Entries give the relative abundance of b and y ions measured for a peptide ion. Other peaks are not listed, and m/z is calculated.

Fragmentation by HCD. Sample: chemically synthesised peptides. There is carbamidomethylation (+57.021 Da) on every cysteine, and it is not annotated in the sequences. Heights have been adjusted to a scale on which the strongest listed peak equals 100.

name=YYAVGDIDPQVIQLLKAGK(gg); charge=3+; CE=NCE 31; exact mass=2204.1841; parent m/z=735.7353
m/z | intensité | attribution
261.156 | 19 | y1
318.177 | 19 | y2
327.134 | 100 | b2
389.214 | 25 | y3
398.171 | 87 | b3
497.239 | 11 | b4
517.309 | 48 | y4
630.393 | 49 | y5
654.904 | 63 | y11^2
669.288 | 6 | b6
712.417 | 12 | y12^2
743.477 | 49 | y6
768.959 | 3 | y13^2
782.372 | 6 | b7
826.473 | 8 | y14^2
854.983 | 25 | y15^2
871.536 | 45 | y7
897.399 | 22 | b8
904.517 | 14 | y16^2
940.036 | 28 | y17^2
984.620 | 56 | y8
1021.568 | 3 | y18^2
1083.688 | 16 | y9
1122.510 | 20 | b10
1221.579 | 9 | b11
1308.800 | 24 | y11
1423.827 | 8 | y12

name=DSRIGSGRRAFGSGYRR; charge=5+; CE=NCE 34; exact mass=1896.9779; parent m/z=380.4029
m/z | intensité | attribution
175.119 | 100 | y1
180.087 | 4 | b3^2
203.066 | 5 | b2
247.645 | 4 | y3^2
276.156 | 7 | y4^2
319.672 | 11 | y5^2
329.181 | 18 | b9^3
348.183 | 54 | y6^2
357.193 | 12 | y9^3
359.167 | 26 | b3
409.227 | 5 | y10^3
415.217 | 4 | b8^2
420.890 | 7 | b12^3
421.717 | 30 | y7^2
428.234 | 4 | y11^3
449.901 | 9 | b13^3
457.236 | 28 | y8^2
468.908 | 19 | b14^3
472.251 | 4 | b4
476.252 | 14 | y13^3
513.947 | 7 | y14^3
523.262 | 7 | b15^3
529.273 | 9 | b5
535.286 | 5 | y9^2

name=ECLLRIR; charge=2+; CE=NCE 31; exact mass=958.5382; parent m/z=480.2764
m/z | intensité | attribution
175.119 | 62 | y1
279.198 | 3 | y4^2
288.203 | 22 | y2
290.081 | 30 | b2
335.740 | 11 | y5^2
403.165 | 9 | b3
415.755 | 100 | y6^2
444.304 | 6 | y3
557.388 | 8 | y4
670.472 | 11 | y5
672.350 | 23 | b5
785.434 | 11 | b6
830.503 | 2 | y6

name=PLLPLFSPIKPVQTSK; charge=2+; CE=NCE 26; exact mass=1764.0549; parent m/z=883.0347
m/z | intensité | attribution
211.144 | 24 | b2
324.228 | 17 | b3
335.193 | 2 | y3
534.365 | 5 | b5
659.372 | 10 | y6
681.433 | 10 | b6
721.424 | 100 | y13^2
768.465 | 7 | b7
777.966 | 26 | y14^2
787.467 | 2 | y7
834.508 | 2 | y15^2
997.604 | 17 | y9
1084.636 | 17 | y10
1106.697 | 2 | b10
1231.704 | 7 | y11
1441.841 | 29 | y13

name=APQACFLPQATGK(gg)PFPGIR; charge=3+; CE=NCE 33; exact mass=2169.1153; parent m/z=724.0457
m/z | intensité | attribution
169.097 | 5 | b2
175.119 | 9 | y1
295.176 | 1 | y5^2
297.156 | 15 | b3
343.703 | 2 | y6^2
345.224 | 2 | y3
368.193 | 6 | b4
442.277 | 25 | y4
464.772 | 5 | y7^2
528.224 | 4 | b5
589.346 | 5 | y5
675.292 | 7 | b6
686.398 | 100 | y6
691.881 | 16 | y12^2
788.376 | 23 | b7
791.396 | 1 | b14^2
885.429 | 2 | b8
928.536 | 4 | y7
985.558 | 18 | y8
1013.487 | 5 | b9
1086.605 | 14 | y9
1157.643 | 11 | y10
1285.701 | 3 | y11
1382.754 | 16 | y12

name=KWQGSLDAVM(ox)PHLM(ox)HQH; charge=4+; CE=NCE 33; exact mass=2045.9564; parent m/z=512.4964
m/z | intensité | attribution
156.077 | 100 | y1
222.124 | 3 | b3^2
250.634 | 1 | b4^2
284.135 | 6 | y2
294.150 | 5 | b5^2
315.182 | 6 | b2
341.160 | 3 | y5^2
387.848 | 2 | y9^3
408.206 | 1 | b7^2
409.690 | 19 | y6^2
421.194 | 8 | y3
443.240 | 9 | b3
458.216 | 34 | y7^2
500.262 | 13 | b4
531.734 | 16 | y8^2
581.268 | 12 | y9^2
587.294 | 29 | b5
616.787 | 9 | y10^2
674.300 | 15 | y11^2
681.314 | 5 | y5
700.378 | 4 | b6
730.842 | 1 | y12^2
815.405 | 7 | b7
818.373 | 3 | y6
886.442 | 3 | b8
915.425 | 15 | y7

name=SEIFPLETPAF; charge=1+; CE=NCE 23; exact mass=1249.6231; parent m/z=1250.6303
m/z | intensité | attribution
330.166 | 3 | b3
334.176 | 5 | y3
435.224 | 11 | y4
477.234 | 5 | b4
564.266 | 2 | y5
574.287 | 3 | b5
687.371 | 8 | b6
774.403 | 61 | y7
816.414 | 29 | b7
917.461 | 100 | b8
921.472 | 15 | y8
1014.514 | 2 | b9
1034.556 | 4 | y9
1085.551 | 7 | b10

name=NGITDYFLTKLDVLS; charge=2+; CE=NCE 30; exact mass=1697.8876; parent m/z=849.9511
m/z | intensité | attribution
106.050 | 2 | y1
172.072 | 68 | b2
219.134 | 30 | y2
285.156 | 100 | b3
318.202 | 2 | y3
386.203 | 17 | b4
501.230 | 8 | b5
577.298 | 3 | b10^2
664.294 | 7 | b6
674.408 | 16 | y6
691.354 | 18 | b12^2
740.888 | 3 | b13^2
775.456 | 17 | y7
811.362 | 7 | b7
888.540 | 14 | y8
924.446 | 3 | b8
1025.494 | 7 | b9
1035.609 | 17 | y9
1198.672 | 7 | y10
1266.673 | 3 | b11
1313.699 | 7 | y11
1381.700 | 20 | b12
1414.746 | 24 | y12
1480.768 | 10 | b13

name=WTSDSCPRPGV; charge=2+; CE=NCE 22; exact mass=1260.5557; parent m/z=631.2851
m/z | intensité | attribution
272.160 | 23 | y3
288.134 | 59 | b2
375.166 | 2 | b3
428.262 | 3 | y4
487.722 | 5 | y9^2
490.193 | 9 | b4
525.314 | 56 | y5
538.245 | 4 | y10^2
577.225 | 8 | b5
685.345 | 18 | y6
737.256 | 8 | b6
772.377 | 18 | y7
887.404 | 14 | y8
974.436 | 100 | y9
990.410 | 10 | b8
1075.484 | 20 | y10

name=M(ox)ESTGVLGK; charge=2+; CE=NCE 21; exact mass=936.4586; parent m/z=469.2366
m/z | intensité | attribution
147.113 | 4 | y1
204.134 | 42 | y2
277.085 | 48 | b2
317.218 | 38 | y3
364.117 | 10 | b3
416.287 | 3 | y4
465.165 | 3 | b4
473.308 | 17 | y5
574.356 | 26 | y6
621.255 | 9 | b6
661.388 | 100 | y7
734.339 | 10 | b7
790.430 | 18 | y8

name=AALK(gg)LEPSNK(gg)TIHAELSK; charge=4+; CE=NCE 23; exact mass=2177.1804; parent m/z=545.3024
m/z | intensité | attribution
143.081 | 10 | b2
147.113 | 1 | y1
256.166 | 3 | b3
306.197 | 2 | b5^2
342.687 | 1 | y6^2
370.719 | 15 | b6^2
419.245 | 2 | b7^2
449.753 | 1 | y8^2
480.260 | 65 | y12^3
498.303 | 8 | b4
523.274 | 4 | y13^3
544.634 | 6 | b13^3
547.309 | 3 | y5
560.969 | 5 | y14^3
570.822 | 4 | y9^2
611.388 | 9 | b5
627.844 | 12 | y10^2
641.681 | 26 | y15^3
671.360 | 9 | y11^2
679.376 | 55 | y16^3
684.367 | 4 | y6
691.375 | 1 | b11^2
703.055 | 8 | y17^3
719.886 | 100 | y12^2
740.430 | 20 | b6
784.407 | 4 | y13^2
840.949 | 5 | y14^2